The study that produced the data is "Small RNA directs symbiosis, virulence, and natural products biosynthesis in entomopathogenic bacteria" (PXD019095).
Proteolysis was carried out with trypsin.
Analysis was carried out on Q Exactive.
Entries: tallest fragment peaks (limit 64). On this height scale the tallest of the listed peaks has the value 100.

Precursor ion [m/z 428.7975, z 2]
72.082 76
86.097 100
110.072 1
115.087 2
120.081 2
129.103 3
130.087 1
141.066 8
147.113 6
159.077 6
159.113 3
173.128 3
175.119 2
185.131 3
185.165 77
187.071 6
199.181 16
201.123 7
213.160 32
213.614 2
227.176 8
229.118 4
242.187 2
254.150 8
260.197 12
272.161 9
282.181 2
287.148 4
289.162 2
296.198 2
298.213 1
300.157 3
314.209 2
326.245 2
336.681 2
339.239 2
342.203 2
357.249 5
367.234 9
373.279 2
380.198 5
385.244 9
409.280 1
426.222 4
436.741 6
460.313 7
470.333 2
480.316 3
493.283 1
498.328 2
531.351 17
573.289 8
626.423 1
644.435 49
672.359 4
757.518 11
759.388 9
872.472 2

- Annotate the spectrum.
  147.113 -> y1, 260.197 -> y2, 373.279 -> y3, 460.313 -> y4, 531.351 -> y5, 644.435 -> y6, 757.518 -> y7, 213.160 -> b2, 326.245 -> b3, 129.103 -> y1-H2O, 130.087 -> y1-NH3, 242.187 -> y2-H2O, 626.423 -> y6-H2O, 314.209 -> y6-NH3^2+, 185.165 -> a2, 141.066 -> internal-AS-H2O, 159.077 -> internal-AS, 173.128 -> internal-SI-CO, 185.131 -> internal-LA, 199.181 -> internal-LL-CO, 201.123 -> internal-SI, 227.176 -> internal-LL, 254.150 -> internal-LAS-H2O, 272.161 -> internal-LAS, 298.213 -> internal-LLA, 385.244 -> internal-LLAS, 72.082 -> imm V, 86.097 -> imm L/I

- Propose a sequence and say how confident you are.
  {"VLLASILK": "99%"}

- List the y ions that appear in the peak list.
  y1, y2, y3, y4, y5, y6 and y7.

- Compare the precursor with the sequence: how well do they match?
  The error is +1.3 ppm, given a calculated m/z of 428.7969.

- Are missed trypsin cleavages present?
  Missed sites: 0.

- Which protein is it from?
  DUF2594 family protein (GPY51_08170, A0A6L9JJ22), residues 24 to 31.